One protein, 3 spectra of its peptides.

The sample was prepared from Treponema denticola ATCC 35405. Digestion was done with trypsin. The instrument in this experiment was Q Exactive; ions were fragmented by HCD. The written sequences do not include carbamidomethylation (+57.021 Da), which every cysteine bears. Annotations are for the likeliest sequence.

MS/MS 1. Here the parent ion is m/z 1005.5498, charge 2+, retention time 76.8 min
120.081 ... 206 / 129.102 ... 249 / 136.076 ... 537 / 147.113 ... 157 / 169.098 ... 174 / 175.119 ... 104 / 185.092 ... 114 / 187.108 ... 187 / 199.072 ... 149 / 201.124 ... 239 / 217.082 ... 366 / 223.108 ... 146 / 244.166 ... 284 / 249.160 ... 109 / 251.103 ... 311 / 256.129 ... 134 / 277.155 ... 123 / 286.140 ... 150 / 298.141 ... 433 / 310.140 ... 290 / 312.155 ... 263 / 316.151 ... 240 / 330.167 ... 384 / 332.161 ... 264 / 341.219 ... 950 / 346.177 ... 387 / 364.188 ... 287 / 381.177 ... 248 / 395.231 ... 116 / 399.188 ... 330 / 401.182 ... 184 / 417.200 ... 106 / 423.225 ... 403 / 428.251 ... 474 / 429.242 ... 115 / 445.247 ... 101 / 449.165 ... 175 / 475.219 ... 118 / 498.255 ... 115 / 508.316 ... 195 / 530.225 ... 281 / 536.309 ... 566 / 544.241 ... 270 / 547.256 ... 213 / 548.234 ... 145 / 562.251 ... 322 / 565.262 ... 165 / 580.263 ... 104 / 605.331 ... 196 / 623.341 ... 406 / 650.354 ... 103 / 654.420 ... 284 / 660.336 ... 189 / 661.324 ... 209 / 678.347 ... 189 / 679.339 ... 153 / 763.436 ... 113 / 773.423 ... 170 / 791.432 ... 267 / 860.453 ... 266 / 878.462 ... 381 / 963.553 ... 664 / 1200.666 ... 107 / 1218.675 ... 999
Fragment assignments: y_12 at 1218.68 | y_3 at 341.22 | y_9 at 963.55 | int PPDLI at 536.31 | Imm-Y at 136.08 | y_4 at 428.25 | b_3-H2O at 298.14 | int PPDLIS at 623.34 | int PPDL at 423.23 | int LSY-H2O at 346.18 | int SEL at 330.17 | int PPD at 310.14 | int LSY at 364.19 | y_6 at 654.42 | y_2 at 244.17 | y_15++ at 791.43 | int SEL-H2O at 312.16 | y_1-H2O at 129.10 | b_3 at 316.15 | b_6-H2O at 661.32 | b_2 at 187.11 | b_2-H2O at 169.10 | int PGTPPD at 565.26 | y_1 at 147.11 | int PGT at 256.13 | int ISPP at 395.23 | b_5-H2O at 498.26 | y_12-H2O at 1200.67 | int SELS at 417.20
ID: VSELSYIPGTPPDLISPPK
Chance of being right: 99%

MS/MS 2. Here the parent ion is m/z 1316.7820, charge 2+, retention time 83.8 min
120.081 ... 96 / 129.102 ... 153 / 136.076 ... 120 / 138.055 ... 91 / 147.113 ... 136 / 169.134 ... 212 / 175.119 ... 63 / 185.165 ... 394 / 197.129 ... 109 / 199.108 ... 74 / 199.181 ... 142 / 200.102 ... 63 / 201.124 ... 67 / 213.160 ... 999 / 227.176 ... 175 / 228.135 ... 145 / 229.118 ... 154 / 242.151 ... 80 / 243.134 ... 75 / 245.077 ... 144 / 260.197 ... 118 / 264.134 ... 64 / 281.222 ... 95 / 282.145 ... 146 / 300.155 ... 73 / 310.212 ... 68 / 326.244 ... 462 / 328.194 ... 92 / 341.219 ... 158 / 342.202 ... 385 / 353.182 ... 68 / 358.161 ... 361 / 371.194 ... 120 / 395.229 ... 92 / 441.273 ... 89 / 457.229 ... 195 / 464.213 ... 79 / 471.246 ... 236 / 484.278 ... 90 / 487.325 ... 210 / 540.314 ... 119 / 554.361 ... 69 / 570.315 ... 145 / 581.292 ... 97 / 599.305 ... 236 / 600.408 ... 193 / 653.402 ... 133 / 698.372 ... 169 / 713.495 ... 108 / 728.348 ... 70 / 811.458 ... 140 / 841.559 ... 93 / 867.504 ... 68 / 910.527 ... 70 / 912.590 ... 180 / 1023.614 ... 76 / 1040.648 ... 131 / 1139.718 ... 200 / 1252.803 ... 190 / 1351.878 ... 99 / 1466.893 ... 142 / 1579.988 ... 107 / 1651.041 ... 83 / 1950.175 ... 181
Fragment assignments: b_2 at 213.16 | b_3 at 326.24 | a_2 at 185.17 | int ILD at 342.20 | int LDE at 358.16 | int PTTALD at 599.31 | int ILDE at 471.25 | y_4 at 487.33 | y_10 at 1139.72 | y_5 at 600.41 | y_11 at 1252.80 | y_18 at 1950.18 | y_8 at 912.59 | int IL at 227.18 | int IVQ at 341.22 | int LD at 229.12 | y_1-H2O at 129.10 | int PTT-H2O at 282.15 | int VQ at 228.14 | int DE at 245.08 | y_13 at 1466.89 | int IL-CO at 199.18 | y_1 at 147.11 | y_9 at 1040.65 | int PTTA at 371.19 | y_2 at 260.20 | y_6 at 713.50 | y_14 at 1579.99 | y_12 at 1351.88 | y_7 at 841.56 | int PTTAL at 484.28 | int VILD at 441.27 | y_15 at 1651.04 | int QI at 242.15 | y_9-NH3 at 1023.61 | int PT at 199.11 | int PTT at 300.16 | b_5 at 554.36 | int LD-CO at 201.12 | int QA at 200.10
ID: LVILDEPTTALDVIVQAQIINLLK
Chance of being right: 99%

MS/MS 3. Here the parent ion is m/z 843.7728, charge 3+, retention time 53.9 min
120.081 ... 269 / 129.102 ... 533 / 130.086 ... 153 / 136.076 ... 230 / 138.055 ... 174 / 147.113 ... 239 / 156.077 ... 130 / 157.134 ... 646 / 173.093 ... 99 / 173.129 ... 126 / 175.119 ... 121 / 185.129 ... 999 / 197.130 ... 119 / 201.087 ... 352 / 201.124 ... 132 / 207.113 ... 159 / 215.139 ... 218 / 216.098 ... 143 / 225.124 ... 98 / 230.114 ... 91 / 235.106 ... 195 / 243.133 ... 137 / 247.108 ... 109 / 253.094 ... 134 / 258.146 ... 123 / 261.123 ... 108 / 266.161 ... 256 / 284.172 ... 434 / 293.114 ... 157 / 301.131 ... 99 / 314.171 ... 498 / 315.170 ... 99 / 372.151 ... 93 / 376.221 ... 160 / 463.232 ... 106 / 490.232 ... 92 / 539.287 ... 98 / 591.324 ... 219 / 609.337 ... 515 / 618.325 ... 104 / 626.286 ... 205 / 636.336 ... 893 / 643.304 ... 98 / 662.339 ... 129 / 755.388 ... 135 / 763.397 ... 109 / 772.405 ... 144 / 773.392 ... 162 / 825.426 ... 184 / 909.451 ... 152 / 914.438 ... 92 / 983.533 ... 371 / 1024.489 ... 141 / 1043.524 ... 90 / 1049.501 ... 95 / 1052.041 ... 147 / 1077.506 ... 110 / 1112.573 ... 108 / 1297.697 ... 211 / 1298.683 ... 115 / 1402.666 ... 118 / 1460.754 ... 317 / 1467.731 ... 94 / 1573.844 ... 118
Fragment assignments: b_2 at 185.13 | y_5 at 636.34 | a_2 at 157.13 | y_1-H2O at 129.10 | b_3 at 314.17 | y_8 at 983.53 | int AE at 201.09 | y_12 at 1460.75 | y_1 at 147.11 | Imm-Y at 136.08 | int EL-CO at 215.14 | y_11 at 1297.70 | y_6 at 773.39 | y_3 at 376.22 | y_1-NH3 at 130.09 | y_18++ at 1052.04 | int TN at 216.10 | int EL at 243.13 | y_6-H2O at 755.39 | y_2-NH3 at 258.15 | y_13 at 1573.84 | y_9 at 1112.57 | int PY at 261.12 | y_5-H2O at 618.33 | int GKE at 315.17 | int AE-CO at 173.09 | y_4 at 539.29 | int EL-H2O at 225.12 | int NEQ at 372.15 | int PYTQ at 490.23 | int TQ at 230.11 | y_18-NH3++ at 1043.52
ID: IAELGTNEQIYGKEPLHPYTQK
Chance of being right: 99%

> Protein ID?
Oligopeptide/dipeptide ABC transporter, ATP-binding protein (TDE_1075, Q73NS7).

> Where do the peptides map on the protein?
LVILDEPTTALDVIVQAQIINLLK (178-201), IAELGTNEQIYGKEPLHPYTQK (236-257), VSELSYIPGTPPDLISPPK (269-287).

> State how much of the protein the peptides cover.
65 out of 325 residues (20%).